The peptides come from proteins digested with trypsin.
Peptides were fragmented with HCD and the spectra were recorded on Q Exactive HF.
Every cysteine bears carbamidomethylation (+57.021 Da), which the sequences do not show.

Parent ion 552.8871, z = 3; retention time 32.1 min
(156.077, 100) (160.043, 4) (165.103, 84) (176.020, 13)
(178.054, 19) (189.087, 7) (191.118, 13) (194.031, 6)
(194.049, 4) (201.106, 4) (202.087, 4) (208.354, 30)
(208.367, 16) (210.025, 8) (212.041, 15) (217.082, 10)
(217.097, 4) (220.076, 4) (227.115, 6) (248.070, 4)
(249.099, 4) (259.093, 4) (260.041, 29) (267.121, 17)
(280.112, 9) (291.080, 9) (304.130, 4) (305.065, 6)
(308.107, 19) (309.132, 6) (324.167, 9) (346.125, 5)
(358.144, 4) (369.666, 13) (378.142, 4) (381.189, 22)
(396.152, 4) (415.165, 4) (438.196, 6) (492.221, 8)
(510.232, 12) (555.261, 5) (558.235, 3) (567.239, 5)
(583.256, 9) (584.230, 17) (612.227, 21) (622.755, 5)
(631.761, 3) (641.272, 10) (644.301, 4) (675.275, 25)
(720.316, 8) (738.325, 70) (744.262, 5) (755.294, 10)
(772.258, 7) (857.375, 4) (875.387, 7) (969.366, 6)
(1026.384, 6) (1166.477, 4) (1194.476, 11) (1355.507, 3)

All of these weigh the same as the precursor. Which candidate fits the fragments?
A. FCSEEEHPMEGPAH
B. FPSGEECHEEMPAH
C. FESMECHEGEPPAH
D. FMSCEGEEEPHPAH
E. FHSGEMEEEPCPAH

Answer: A
Matched b and y fragment ions: 15 for A, 4 for B, 4 for C, 4 for D and 5 for E.

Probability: 0.99
Labelled peaks:
* 156.08 = y1
* 189.09 = int SE-CO
* 217.08 = int SE
* 220.08 = int CS-CO
* 227.12 = y2
* 248.07 = int CS
* 259.09 = int EE
* 280.11 = a2
* 308.11 = b2
* 324.17 = y3
* 346.13 = int SEE
* 358.14 = int PME
* 369.67 = y7++
* 378.14 = int EEH-H2O
* 381.19 = y4
* 396.15 = int EEH
* 415.17 = int PMEG
* 438.20 = y8++
* 492.22 = y5-H2O
* 510.23 = y5
* 558.24 = y10-H2O++
* 567.24 = y10++
* 583.26 = int PMEGPA
* 622.76 = y11-H2O++
* 631.76 = y11++
* 641.27 = y6
* 675.28 = y12++
* 720.32 = y7-H2O
* 738.33 = y7
* 755.29 = y13++
* 857.38 = y8-H2O
* 875.39 = y8